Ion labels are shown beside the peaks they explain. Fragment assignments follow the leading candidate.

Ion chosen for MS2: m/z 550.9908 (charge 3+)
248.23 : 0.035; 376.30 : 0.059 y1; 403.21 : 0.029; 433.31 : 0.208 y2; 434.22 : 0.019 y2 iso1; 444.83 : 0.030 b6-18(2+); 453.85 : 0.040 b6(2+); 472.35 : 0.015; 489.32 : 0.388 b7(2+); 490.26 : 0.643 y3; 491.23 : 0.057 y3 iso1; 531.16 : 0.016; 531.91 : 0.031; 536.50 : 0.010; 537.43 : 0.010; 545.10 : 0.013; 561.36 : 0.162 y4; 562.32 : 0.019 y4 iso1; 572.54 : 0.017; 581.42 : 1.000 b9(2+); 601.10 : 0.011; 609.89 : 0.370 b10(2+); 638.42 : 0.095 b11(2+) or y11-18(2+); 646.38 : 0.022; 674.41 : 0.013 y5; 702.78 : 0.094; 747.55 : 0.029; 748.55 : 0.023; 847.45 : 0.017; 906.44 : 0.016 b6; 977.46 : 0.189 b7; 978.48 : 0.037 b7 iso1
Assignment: (+229.16)-QLNGTYAIAGGK(+229.16)
Confidence in the match: almost certain, 99%
Formula: C68[13C]8H125N17[15N]2O21 | Calculated mass: 1649.9507 Da | Intensity explained: 90% | Cleavages seen: 6 of 11 | From protein: Tyrosine-protein kinase ZAP-70 (ZAP70, P43403) | Organism: Homo sapiens | Measured neutral mass: 1649.951 Da | Order not fixed by the main ion series: Q1-Y6

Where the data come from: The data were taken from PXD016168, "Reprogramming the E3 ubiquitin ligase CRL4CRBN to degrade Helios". Sampled organism(s): Homo sapiens. Conditions of this sample: run type: fraction series; strain: Jurkat; material: cells; health: T-cell acute lymphoblastic leukemia cell line; time: 4 hours; tmt channels: vehicle (DMSO) x3, ALV1 1 µM, ALV2 1 µM; fraction: 6. Cleaved with trypsin. For these measurements the instrument was Orbitrap Fusion Lumos and fragmentation was done by CID. Fragment tolerance: 0.5 m/z.